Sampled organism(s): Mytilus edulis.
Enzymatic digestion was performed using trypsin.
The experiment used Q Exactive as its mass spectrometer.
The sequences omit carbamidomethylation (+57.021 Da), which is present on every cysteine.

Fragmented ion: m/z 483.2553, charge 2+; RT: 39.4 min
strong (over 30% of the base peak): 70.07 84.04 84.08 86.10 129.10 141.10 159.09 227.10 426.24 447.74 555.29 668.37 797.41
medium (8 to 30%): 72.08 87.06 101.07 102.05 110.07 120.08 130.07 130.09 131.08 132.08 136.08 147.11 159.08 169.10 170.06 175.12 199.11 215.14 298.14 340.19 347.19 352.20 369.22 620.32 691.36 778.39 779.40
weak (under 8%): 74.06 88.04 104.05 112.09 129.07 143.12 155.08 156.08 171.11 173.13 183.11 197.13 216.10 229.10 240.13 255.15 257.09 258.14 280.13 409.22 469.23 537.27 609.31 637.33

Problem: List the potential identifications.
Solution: APELEGPPR (99%)

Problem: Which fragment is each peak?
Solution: 70.07 imm P, 84.04 imm E-H2O, 86.10 imm L/I, 102.05 imm E, 112.09 imm R-NH3, 141.10 a2, 155.08 int. GP, 169.10 b2, 175.12 y1, 199.11 int. PE-CO, 227.10 int. PE, 255.15 y2-NH3, 280.13 b3-H2O, 298.14 b3, 340.19 int. PEL, 352.20 y3-NH3, 369.22 y3, 409.22 y4-NH3, 426.24 y4, 447.74 y8++, 469.23 int. PELE, 537.27 y5-H2O, 555.29 y5, 668.37 y6, 779.40 y7-H2O, 797.41 y7

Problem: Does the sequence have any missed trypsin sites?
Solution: None.

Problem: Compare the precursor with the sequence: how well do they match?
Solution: Error -1.8 ppm vs. calculated m/z 483.2562.

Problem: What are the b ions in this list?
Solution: b2 and b3.